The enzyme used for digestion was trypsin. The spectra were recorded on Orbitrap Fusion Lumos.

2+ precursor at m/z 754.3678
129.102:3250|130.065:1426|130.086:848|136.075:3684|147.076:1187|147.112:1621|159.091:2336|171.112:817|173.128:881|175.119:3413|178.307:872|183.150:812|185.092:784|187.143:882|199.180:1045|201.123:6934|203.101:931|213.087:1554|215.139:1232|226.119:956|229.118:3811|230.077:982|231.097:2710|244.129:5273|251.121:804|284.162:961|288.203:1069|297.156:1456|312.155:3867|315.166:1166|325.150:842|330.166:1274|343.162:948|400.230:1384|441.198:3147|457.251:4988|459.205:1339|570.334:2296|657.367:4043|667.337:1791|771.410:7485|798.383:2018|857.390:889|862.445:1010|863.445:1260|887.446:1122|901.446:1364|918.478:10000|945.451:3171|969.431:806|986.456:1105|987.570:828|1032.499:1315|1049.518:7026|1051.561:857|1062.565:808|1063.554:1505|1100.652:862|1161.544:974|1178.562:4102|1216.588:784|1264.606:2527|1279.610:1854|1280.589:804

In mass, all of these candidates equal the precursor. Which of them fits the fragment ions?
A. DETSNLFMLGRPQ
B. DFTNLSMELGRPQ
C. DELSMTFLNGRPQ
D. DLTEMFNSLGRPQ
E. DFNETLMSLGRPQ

Choice D, DLTEMFNSLGRPQ. Count the b and y ions that match: 6 for A, 6 for B, 6 for C, 15 for D and 7 for E.

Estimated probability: 0.99
Marked peaks: 147.076 y1 +Q, 244.129 y2 +P, 400.230 y3 +R, 457.251 y4 +G, 570.334 y5 +L, 657.367 y6 +S, 771.410 y7 +N, 918.478 y8 +F, 1049.518 y9 +M, 1178.562 y10 +E, 1279.610 y11 +T, 229.118 b2 +DL, 330.166 b3 +T, 459.205 b4 +E, 1264.606 b11, 226.119 y2-H2O, 901.446 y8-NH3, 1032.499 y9-NH3, 1161.544 y10-NH3, 312.155 b3-H2O, 441.198 b4-H2O, 201.123 a2, 171.112 int(LG), 187.143 int(LT-CO), 203.101 int(TE-CO), 213.087 int(TE-H2O), 215.139 int(LT), 231.097 int(TE), 297.156 int(NSL-H2O), 315.166 int(NSL)